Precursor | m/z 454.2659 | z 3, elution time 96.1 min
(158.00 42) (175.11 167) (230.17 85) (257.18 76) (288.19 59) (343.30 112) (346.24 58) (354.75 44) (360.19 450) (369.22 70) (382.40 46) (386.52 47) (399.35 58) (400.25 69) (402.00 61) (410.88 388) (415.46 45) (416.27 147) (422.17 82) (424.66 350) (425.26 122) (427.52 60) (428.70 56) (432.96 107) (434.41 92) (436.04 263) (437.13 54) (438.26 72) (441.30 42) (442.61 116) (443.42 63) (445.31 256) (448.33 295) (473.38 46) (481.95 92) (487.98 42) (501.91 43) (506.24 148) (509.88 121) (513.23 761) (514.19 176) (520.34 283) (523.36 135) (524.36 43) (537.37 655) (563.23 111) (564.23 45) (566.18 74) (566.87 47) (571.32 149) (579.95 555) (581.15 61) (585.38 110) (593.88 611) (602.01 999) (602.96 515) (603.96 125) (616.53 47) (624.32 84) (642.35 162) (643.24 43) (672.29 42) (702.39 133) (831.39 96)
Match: [+229.1629]-LYGREPQLR
Probability correct: 99%
Theoretical neutral mass: 1359.7826 Da
Bond coverage: 8 of 8
Source protein: Protein AMBP (Ambp, Q64240)
Position in protein: 149-157
Order taken from the database: none
Assigned peaks: 513.23 = y(4)+ | 537.37 = b(7)++ | 593.88 = b(8)++ | 360.19 = b(4)++ | 424.66 = b(5)++ | 448.33 = precursor-H2O+++ | 514.19 = y(4)+ isotope | 175.11 = y(1)+ | 642.35 = y(5)+ | 506.24 = b(2)+ | 416.27 = y(3)+ | 702.39 = b(4)-NH3+ | 509.88 = y(8)++ | 343.30 = b(1)+ | 563.23 = b(3)+ | 624.32 = y(5)-H2O+ | 257.18 = y(4)++ | 288.19 = y(2)+ | 473.38 = b(6)++ | 564.23 = b(3)+ isotope | 643.24 = y(5)+ isotope

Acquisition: The sample was obtained from Rattus norvegicus. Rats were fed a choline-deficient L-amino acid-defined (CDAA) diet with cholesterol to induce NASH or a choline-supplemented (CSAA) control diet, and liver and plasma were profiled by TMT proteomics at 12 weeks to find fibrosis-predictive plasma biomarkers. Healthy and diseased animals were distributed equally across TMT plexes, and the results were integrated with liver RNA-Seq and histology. Experimental condition: strain: Han Wistar (RjHan:WI); time: 12 weeks on diet; diet: CDAA and CSAA animals mixed in one TMT plex. Proteins were digested with trypsin. Spectra from Orbitrap Fusion Lumos, fragmentation method CID. Low-resolution MS/MS; allow 0.5 m/z on fragment masses.